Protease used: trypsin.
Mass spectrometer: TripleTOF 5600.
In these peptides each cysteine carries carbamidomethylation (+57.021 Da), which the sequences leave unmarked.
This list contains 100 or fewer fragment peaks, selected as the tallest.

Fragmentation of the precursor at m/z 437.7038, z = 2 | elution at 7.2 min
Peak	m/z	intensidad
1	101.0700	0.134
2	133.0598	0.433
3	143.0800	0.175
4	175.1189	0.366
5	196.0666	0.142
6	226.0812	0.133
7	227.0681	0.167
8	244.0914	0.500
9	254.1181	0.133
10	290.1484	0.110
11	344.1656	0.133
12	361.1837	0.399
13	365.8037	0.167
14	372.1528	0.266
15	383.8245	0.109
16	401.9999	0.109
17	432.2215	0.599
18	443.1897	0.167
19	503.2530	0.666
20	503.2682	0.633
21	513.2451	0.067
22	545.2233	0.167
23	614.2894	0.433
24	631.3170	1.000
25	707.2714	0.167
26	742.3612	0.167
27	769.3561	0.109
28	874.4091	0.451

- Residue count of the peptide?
  8 residues in total.

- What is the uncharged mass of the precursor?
  Taking the proton mass 1.00728 off the m/z and then multiplying by 2 gives 873.393 Da.

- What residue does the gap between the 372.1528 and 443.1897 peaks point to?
  The gap equals 71.0369 and corresponds to alanine (A), which has a residue mass of 71.0371.

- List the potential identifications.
    DQQAAADR 0.99

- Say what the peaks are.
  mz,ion
631.3170,y6
503.2530,y5
432.2215,y4
244.0914,b2
874.4091,prec
614.2894,y6-NH3
361.1837,y3
175.1189,y1
372.1528,b3
143.0800,internal AA
227.0681,b2-NH3
443.1897,b4
101.0700,imm. Q
226.0812,b2-H2O
290.1484,y2

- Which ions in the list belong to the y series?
  y1, y2, y3, y4, y5 and y6.

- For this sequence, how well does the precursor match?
  With a calculated m/z of 437.7043, the error comes to -1.2 ppm.